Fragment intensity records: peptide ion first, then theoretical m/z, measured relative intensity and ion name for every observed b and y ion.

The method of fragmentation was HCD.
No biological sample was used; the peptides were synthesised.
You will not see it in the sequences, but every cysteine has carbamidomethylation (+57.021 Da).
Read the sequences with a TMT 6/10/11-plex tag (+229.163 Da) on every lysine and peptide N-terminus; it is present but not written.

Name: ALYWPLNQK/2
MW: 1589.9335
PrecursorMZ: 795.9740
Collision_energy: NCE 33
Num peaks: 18
301.207 32 b1
376.276 15 y1
414.291 40 b2
414.761 5 y5(2+)
504.334 11 y2
507.800 4 y6(2+)
577.355 68 b3
618.377 16 y3
731.461 6 y4
763.434 48 b4
828.514 100 y5
860.487 2 b5
973.571 5 b6
1014.593 27 y6
1087.614 4 b7
1177.657 14 y7
1215.672 3 b8
1290.741 7 y8

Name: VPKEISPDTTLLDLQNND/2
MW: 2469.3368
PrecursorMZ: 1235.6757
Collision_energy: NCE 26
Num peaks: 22
248.088 4 y2
329.239 100 b1
362.131 19 y3
490.189 27 y4
603.273 16 y5
718.300 8 y6
763.945 6 b10(2+)
783.549 7 b3
820.487 10 b11(2+)
831.384 9 y7
877.029 10 b12(2+)
912.592 10 b4
934.543 19 b13(2+)
944.468 4 y8
991.085 4 b14(2+)
1025.676 17 b5
1055.114 5 b15(2+)
1112.708 25 b6
1146.564 3 y10
1324.788 11 b8
1358.643 4 y12
1425.835 3 b9

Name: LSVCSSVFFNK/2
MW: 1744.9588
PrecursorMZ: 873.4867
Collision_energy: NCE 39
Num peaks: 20
343.254 89 b1
376.276 66 y1
430.286 100 b2
490.319 56 y2
529.355 43 b3
637.387 52 y3
689.385 32 b4
776.417 24 b5
784.456 54 y4
863.449 48 b6
883.524 14 y5
962.518 32 b7
970.556 13 y6
1057.588 14 y7
1109.586 27 b8
1217.619 20 y8
1256.655 9 b9
1316.687 7 y9
1370.698 8 b10
1403.719 19 y10